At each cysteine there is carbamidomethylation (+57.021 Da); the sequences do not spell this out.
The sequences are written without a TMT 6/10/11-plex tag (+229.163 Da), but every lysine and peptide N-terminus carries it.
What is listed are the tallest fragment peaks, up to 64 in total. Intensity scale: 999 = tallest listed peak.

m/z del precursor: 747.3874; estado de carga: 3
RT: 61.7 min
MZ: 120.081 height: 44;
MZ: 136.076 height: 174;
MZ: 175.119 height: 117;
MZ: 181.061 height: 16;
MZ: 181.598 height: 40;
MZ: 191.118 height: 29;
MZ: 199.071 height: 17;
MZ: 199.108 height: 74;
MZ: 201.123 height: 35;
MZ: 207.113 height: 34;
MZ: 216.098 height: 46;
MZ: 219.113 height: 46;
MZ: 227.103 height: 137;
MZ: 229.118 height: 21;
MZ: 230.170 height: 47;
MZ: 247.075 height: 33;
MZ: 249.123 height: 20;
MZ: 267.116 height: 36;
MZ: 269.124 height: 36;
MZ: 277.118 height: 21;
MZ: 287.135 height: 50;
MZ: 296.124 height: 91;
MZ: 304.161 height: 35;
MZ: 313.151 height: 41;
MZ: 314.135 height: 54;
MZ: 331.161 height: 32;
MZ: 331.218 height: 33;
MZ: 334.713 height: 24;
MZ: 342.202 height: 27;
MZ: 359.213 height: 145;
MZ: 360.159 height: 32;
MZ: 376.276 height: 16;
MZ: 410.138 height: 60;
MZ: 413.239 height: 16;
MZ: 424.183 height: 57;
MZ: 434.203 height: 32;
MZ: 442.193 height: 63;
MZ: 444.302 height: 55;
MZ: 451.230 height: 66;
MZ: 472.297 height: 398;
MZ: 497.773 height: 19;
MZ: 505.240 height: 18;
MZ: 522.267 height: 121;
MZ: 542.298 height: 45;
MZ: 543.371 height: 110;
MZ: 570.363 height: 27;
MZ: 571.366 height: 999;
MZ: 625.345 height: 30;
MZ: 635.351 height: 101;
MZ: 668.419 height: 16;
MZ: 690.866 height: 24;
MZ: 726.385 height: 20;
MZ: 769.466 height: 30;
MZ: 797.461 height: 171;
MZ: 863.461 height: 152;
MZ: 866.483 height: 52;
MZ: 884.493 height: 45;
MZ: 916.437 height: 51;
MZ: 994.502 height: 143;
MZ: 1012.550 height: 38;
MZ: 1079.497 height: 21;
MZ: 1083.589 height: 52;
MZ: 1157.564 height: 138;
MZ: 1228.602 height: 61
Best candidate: ELVPESQAYMDLLAFER
Probability: 0.99
Alternative assignments: none found
Monoisotopic mass: 2239.1398 Da; Intensity explained: 88%; Precursor neutral mass: 2239.140 Da; Stretches of unproven order: D11-L12
Peak labels:
  120.08 Imm-F
  136.08 Imm-Y
  175.12 y1
  191.12 int AF-CO
  199.11 int PE-CO
  201.12 int DL-CO
  216.10 int SQ
  219.11 int AF
  227.10 int PE
  229.12 int DL
  230.17 whole tag
  247.08 int MD
  249.12 int FE-CO
  277.12 int FE
  287.14 y2-NH3
  296.12 int PES-H2O
  304.16 y2
  314.14 int PES
  331.22 a1
  342.20 int DLL
  359.21 b1
  360.16 int MDL
  410.14 int YMD
  413.24 int DLLA
  434.20 y3-NH3
  442.19 int PESQ
  444.30 a2
  451.23 y3
  472.30 b2
  505.24 y4-NH3
  522.27 y4
  543.37 a3
  571.37 b3
  635.35 y5
  668.42 b4
  769.47 a5
  797.46 b5
  863.46 y7
  866.48 b6-H2O
  884.49 b6
  994.50 y8
  1012.55 b7
  1083.59 b8
  1157.56 y9
  1228.60 y10

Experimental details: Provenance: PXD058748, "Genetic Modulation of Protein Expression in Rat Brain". The sample originates from Rattus norvegicus. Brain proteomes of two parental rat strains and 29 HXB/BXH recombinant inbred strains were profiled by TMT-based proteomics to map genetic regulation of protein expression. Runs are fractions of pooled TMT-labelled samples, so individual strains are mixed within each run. Sample details: material: whole brain. The protease used was trypsin. Mass spectrometer Orbitrap Fusion, fragmentation HCD.